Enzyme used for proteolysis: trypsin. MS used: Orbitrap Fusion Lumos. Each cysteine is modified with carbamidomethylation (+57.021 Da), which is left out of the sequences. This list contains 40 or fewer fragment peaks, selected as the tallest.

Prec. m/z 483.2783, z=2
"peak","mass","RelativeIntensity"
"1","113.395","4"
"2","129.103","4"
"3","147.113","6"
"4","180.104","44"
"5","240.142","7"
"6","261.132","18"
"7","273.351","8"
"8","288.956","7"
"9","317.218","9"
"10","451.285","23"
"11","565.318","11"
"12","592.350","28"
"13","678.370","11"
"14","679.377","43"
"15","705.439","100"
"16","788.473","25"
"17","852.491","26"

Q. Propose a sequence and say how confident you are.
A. LM[Oxidation]LFQGLK
Probability correct: 98%
Close rivals: none

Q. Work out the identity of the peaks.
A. 129.10 is y1-18 | 147.11 is y1 | 261.13 is b2 | 317.22 is y3 | 451.29 is p-64^2 | 592.35 is y5 | 705.44 is y6 | 788.47 is y7-64

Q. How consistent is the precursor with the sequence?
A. That is an error of +0.5 ppm, since the calculated m/z is 483.2781.

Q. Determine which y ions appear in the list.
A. y1, y3, y5 and y6.

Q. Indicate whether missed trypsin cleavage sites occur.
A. None were missed.

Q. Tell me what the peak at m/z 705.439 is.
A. The peak at m/z 705.439 is y6: the last 6 residues (LFQGLK), charge 1+.